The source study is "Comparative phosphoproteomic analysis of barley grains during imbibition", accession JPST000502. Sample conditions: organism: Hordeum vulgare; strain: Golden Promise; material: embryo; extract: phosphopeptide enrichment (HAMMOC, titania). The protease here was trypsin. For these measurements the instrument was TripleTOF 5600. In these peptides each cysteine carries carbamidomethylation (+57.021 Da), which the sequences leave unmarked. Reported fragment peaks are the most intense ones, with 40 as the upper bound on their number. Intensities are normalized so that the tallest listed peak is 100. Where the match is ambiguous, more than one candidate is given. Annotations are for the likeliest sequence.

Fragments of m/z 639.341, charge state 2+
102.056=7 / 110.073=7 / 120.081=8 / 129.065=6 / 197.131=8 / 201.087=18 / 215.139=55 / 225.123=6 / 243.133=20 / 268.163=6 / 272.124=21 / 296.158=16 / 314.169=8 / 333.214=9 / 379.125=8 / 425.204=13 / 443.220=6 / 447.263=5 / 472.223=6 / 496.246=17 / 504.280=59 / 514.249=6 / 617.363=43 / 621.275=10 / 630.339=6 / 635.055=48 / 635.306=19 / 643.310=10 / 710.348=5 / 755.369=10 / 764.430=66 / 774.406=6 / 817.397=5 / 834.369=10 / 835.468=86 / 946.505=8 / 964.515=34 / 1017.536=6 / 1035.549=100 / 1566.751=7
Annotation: y3 333.21, y4 447.26, y5 504.28, y6 617.36, y7 764.43, y8 835.47, y9 964.52, y10 1035.55, b2 243.13, b3 314.17, b4 443.22, b5 514.25, b7 774.41, y9-H2O 946.51, y10-H2O 1017.54, b2-H2O 225.12, b3-H2O 296.16, b4-H2O 425.20, b5-H2O 496.25, b6-H2O 643.31, a1 102.06, a2 215.14, parent-H2O^2 630.34, int. AE 201.09, int. AEA 272.12, F immonium 120.08
Likeliest peptide: EIAEAFLGNSVK [almost certain, 99%]
Modifications: none
Calculated monoisotopic mass: 1276.6663 Da
Share of listed intensity explained: 81%
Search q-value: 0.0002
Measured neutral mass: 1276.667 Da
Order not fixed by the main ion series: E1-I2, S10-K12